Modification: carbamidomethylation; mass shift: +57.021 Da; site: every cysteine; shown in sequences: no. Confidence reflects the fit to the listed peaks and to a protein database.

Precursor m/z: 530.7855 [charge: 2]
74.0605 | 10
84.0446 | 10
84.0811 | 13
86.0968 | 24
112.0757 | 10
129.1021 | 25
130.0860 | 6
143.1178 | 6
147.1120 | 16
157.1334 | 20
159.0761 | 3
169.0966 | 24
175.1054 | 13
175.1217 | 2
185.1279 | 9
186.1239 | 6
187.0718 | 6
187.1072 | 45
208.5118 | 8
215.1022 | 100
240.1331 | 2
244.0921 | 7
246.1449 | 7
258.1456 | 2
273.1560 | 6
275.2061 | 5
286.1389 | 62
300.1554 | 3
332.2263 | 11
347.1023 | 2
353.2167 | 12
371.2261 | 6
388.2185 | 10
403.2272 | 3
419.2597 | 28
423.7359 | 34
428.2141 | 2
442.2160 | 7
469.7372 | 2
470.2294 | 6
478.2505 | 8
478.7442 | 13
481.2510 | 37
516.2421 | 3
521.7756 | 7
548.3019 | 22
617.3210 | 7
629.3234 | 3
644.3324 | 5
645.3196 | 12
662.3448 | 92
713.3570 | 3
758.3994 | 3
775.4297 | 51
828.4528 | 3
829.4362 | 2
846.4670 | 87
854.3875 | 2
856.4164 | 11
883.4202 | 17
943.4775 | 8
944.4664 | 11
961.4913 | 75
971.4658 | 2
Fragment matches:
84.0446 → imm. E-H2O
84.0811 → imm. K-NH3
86.0968 → imm. L/I
129.1021 → y1-H2O
130.0860 → y1-NH3
147.1120 → y1
157.1334 → AL-CO internal
159.0761 → DA-CO internal
185.1279 → AL internal
186.1239 → GK internal
187.0718 → DA internal
187.1072 → a2
215.1022 → b2
244.0921 → NE internal
258.1456 → a3
273.1560 → SGK internal
275.2061 → y2
286.1389 → b3
300.1554 → DAL internal
332.2263 → y3
388.2185 → y7^2
419.2597 → y4
423.7359 → y8^2
428.2141 → ALNE internal
481.2510 → y9^2
521.7756 → precursor-H2O^2
548.3019 → y5
644.3324 → y6-H2O
645.3196 → y6-NH3
662.3448 → y6
758.3994 → y7-NH3
775.4297 → y7
828.4528 → y8-H2O
829.4362 → y8-NH3
846.4670 → y8
943.4775 → y9-H2O
944.4664 → y9-NH3
961.4913 → y9
Top candidate: VDALNESGKK
Confidence: very strong
Modifications: none
Error: +0.4 ppm
Backbone bonds with an ion: 9 of 9
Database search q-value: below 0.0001
Source protein: Small ribosomal subunit protein uS19 (rpsS, A0A9R0NRB4)
Protein positions: 19-28
Organism: Amycolatopsis mediterranei
Precursor neutral mass: 1059.556 Da

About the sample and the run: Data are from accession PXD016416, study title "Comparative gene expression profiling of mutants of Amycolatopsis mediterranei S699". The sample was prepared from Amycolatopsis mediterranei S699. Cells lysed in SDS/DTT buffer with heat-freeze cycles and bead beating, acetone/TCA precipitation, trypsin digestion (in-solution or in-gel), nanoLC C18 reversed-phase with data-dependent MS/MS on an Orbitrap. Experimental condition: material: cells. The proteins were cleaved with trypsin. MS used: Q Exactive.